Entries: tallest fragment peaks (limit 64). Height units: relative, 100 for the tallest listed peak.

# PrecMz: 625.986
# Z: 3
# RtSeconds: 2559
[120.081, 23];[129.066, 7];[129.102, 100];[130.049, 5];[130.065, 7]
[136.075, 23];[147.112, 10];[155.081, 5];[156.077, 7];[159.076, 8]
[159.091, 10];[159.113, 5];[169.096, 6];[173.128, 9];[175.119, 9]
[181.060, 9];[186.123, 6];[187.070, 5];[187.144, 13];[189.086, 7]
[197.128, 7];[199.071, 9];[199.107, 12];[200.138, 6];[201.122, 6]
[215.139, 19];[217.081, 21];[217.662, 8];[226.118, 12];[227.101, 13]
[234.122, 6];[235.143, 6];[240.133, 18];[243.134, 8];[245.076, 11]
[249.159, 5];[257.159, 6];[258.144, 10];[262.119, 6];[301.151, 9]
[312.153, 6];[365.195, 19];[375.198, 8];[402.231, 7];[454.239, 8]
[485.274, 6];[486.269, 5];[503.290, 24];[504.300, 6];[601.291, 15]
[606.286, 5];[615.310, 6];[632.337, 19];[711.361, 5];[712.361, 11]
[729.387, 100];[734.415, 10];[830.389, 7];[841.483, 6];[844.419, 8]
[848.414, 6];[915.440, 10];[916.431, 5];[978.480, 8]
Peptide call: LEKNFDTLADPEAREK, almost certain, 99%
Mods: none
Cleavages seen: 9 of 15
Observed mass: 1874.936 Da
Peak labels: 729.387 -> y6; 129.102 -> y1-H2O; 503.290 -> y4; 120.081 -> imm. F; 365.195 -> y6²⁺; 632.337 -> b5; 215.139 -> a2; 712.361 -> y6-NH3; 915.440 -> y8; 258.144 -> y2-H2O; 147.112 -> y1; 844.419 -> y7; 454.239 -> int(PEAR); 243.134 -> b2; 830.389 -> b7-H2O; 485.274 -> b4; 848.414 -> b7; 615.310 -> b5-NH3; 486.269 -> y4-NH3

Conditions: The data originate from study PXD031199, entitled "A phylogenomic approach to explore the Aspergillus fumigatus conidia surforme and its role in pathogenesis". Sample conditions: material: conidial surface peptides (trypsin shaving); medium: potato dextrose agar. Proteolysis was carried out with trypsin. Mass spectrometer used: Q Exactive HF.